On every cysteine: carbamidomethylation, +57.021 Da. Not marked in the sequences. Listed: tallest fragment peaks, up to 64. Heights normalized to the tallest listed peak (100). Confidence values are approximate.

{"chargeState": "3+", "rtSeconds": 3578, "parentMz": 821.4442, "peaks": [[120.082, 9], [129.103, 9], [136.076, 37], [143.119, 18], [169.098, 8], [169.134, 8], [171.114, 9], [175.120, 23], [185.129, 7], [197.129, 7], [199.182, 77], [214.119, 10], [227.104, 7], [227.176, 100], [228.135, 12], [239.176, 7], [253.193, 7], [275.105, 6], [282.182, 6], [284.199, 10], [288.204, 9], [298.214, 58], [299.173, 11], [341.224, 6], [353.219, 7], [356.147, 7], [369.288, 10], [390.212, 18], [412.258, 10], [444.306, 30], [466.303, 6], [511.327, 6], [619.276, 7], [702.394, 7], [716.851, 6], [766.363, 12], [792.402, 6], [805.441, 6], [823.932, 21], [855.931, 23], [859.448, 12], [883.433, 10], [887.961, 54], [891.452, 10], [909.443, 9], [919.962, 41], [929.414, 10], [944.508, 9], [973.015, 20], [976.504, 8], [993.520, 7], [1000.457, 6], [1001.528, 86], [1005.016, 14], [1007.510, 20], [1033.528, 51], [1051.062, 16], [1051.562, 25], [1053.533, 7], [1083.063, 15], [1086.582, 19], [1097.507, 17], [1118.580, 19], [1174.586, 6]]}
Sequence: LLAVGGLGAGGEVLASVEM[Oxidation]YDLRR
Confidence: very likely
Other contenders: none found
Molecular formula: C107H180N30O34S | Mass error: +4.4 ppm | Bonds covered: 10 of 23 | Organism: Homo sapiens | Measured neutral mass: 2461.311 Da
Ions assigned: Imm-Y = 136.076, int. AV-CO = 143.119, int. AV = 171.114, y1 = 175.120, int. LA = 185.129, a2 = 199.182, int. VGG = 214.119, b2 = 227.176, int. AVG = 228.135, int. LAV = 284.199, b3 = 298.214, int. GLGA = 299.173, y3 = 444.306, b6 = 511.327, y6-CH4SO = 805.441, y15-CH4SO++ = 823.932, y15++ = 855.931, y16-CH4SO++ = 859.448, y17-CH4SO++ = 887.961, y16++ = 891.452, y17++ = 919.962, y18-CH4SO++ = 944.508, y19-CH4SO++ = 973.015, y18++ = 976.504, y20-CH4SO++ = 1001.528, y19++ = 1005.016, y20++ = 1033.528, y21-CH4SO++ = 1051.062, y21-CH4SO++ 13C = 1051.562, y21++ = 1083.063, y22-CH4SO++ = 1086.582, y22++ = 1118.580

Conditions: Sample from Homo sapiens. Peptides were produced with trypsin as the protease. The method of fragmentation was HCD.